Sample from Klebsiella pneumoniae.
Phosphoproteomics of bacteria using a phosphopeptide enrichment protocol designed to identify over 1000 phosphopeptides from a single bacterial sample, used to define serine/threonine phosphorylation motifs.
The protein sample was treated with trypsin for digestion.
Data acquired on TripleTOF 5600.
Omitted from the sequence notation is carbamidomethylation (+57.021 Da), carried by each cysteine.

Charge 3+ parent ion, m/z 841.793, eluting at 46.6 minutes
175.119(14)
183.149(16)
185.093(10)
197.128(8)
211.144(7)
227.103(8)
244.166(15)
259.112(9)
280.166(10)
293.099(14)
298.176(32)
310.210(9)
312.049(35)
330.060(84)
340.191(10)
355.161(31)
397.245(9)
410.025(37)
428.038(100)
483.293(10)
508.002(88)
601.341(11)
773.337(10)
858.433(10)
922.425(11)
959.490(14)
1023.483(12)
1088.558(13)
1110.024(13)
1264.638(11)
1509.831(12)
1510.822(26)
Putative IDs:
#1 LPEQPLSGKPVLIQTSSM(ox)GAIGGAR, 90%
Chemical formula: C109H187N31O35S
Matched intensity: 17%
Annotation: 175.119 [y1]; 601.341 [y7]; 922.425 [y10]; 1023.483 [y11]; 1264.638 [y13]; 211.144 [b2]; 340.191 [b3]; 959.490 [y11-CH4SO]; 1509.831 [y16-CH4SO]; 183.149 [a2]